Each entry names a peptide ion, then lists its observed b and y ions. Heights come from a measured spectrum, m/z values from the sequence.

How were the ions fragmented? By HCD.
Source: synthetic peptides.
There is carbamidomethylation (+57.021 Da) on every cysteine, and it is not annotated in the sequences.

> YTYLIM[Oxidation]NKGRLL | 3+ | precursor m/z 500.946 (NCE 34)
132.1019;0.04 (y1)
245.1860;0.04 (y2)
265.1183;1.00 (b2)
350.7269;0.06 (y6++)
401.2871;0.06 (y3)
424.2446;0.54 (y7++)
458.3085;0.60 (y4)
480.7866;0.79 (y8++)
537.3286;0.58 (y9++)
586.4035;0.21 (y5)
618.8603;0.48 (y10++)
669.3841;0.21 (y11++)
700.4464;0.46 (y6)
847.4818;0.35 (y7)
960.5659;0.23 (y8)
1073.6499;0.06 (y9)

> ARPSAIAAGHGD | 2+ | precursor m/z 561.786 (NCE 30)
134.0448;0.07 (y1)
228.1455;0.19 (b2)
328.1252;0.33 (y3)
369.7165;0.07 (b8++)
385.1466;0.19 (y4)
448.2170;0.07 (y10++)
456.1837;0.11 (y5)
466.7567;0.81 (b10++)
495.2674;0.56 (b11++)
527.2208;0.15 (y6)
596.3515;0.07 (b6)
667.3886;0.19 (b7)
738.4257;0.26 (b8)
795.4471;1.00 (b9)
895.4268;0.26 (y10)

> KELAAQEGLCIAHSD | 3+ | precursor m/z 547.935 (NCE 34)
134.0448;0.38 (y1)
221.0768;0.12 (y2)
257.1552;0.05 (b5++)
258.1448;0.14 (b2)
271.6321;0.04 (y5++)
321.1845;0.16 (b6++)
351.6474;0.34 (y6++)
358.1357;1.00 (y3)
371.2289;0.22 (b3)
385.7058;0.13 (b7++)
408.1895;0.06 (y7++)
414.2165;0.04 (b8++)
429.1729;0.80 (y4)
436.7002;0.01 (y8++)
442.2660;0.45 (b4)
513.3031;0.72 (b5)
542.2569;0.51 (y5)
607.3159;0.03 (b11++)
641.3617;0.42 (b6)
702.2875;0.90 (y6)
770.4043;0.06 (b7)
815.3716;0.13 (y7)
827.4258;0.44 (b8)
872.3931;0.21 (y8)
940.5098;0.08 (b9)
1001.4357;0.09 (y9)
1100.5405;0.03 (b10)

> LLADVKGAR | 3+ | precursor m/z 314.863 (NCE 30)
175.1190;0.19 (y1)
216.1399;0.18 (y4++)
227.1754;0.08 (b2)
246.1561;0.07 (y2)
265.6741;0.50 (y5++)
303.1775;1.00 (y3)
323.1876;0.18 (y6++)
358.7061;0.42 (y7++)
415.2481;0.13 (y8++)
431.2725;0.87 (y4)
530.3409;0.43 (y5)
645.3679;0.43 (y6)
716.4050;0.21 (y7)

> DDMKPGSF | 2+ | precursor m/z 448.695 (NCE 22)
166.0863;0.74 (y1)
231.0612;0.56 (b2)
253.1183;0.15 (y2)
333.6676;0.06 (y6++)
362.1017;0.05 (b3)
391.1811;0.06 (y7++)
407.1925;0.53 (y4)
535.2875;0.57 (y5)
644.2708;0.03 (b6)
666.3279;1.00 (y6)
731.3029;0.16 (b7)
781.3549;0.06 (y7)

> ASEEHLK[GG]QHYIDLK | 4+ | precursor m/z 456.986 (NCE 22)
147.1128;0.03 (y1)
159.0764;0.07 (b2)
260.1969;0.33 (y2)
470.2614;0.02 (y10+++)
488.3079;0.01 (y4)
513.2756;0.06 (y11+++)
522.5829;0.13 (b12+++)
556.2898;0.34 (y12+++)
579.8170;0.02 (y8++)
585.3004;1.00 (y13+++)
587.7836;0.02 (b9++)
636.3589;0.03 (y9++)
651.3712;0.02 (y5)
769.4097;0.01 (y11++)
783.3708;0.01 (b12++)

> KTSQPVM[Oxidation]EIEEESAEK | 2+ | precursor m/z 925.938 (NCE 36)
147.1128;0.84 (y1)
230.1499;0.29 (b2)
276.1554;0.47 (y2)
317.1819;0.08 (b3)
347.1925;0.49 (y3)
434.2245;1.00 (y4)
445.2405;0.51 (b4)
563.2672;0.53 (y5)
641.3617;0.33 (b6)
692.3098;0.65 (y6)
703.8214;0.41 (y12++)
821.3523;0.78 (y7)
917.4397;0.39 (b8)
934.4364;0.55 (y8)
1030.5238;0.27 (b9)
1063.4790;0.35 (y9)
1159.5664;0.12 (b10)
1210.5144;0.31 (y10)
1406.6355;0.59 (y12)

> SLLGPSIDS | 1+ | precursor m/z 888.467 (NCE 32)
201.1234;0.48 (b2)
221.0768;0.10 (y2)
314.2074;0.14 (b3)
334.1609;0.12 (y3)
371.2289;0.12 (b4)
468.2816;0.10 (b5)
518.2457;1.00 (y5)
555.3137;0.11 (b6)
575.2672;0.75 (y6)
688.3512;0.30 (y7)

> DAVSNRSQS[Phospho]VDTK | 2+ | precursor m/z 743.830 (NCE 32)
147.1128;0.20 (y1)
187.0713;0.11 (b2)
248.1605;1.00 (y2)
286.1397;0.07 (b3)
363.1874;0.20 (y3)
462.2558;0.08 (y4)
643.3158;0.06 (b6)
730.3478;0.04 (b7)
844.3448;0.02 (y7)
858.4064;0.11 (b8)
1124.4731;0.05 (b10)
1239.5001;0.13 (b11)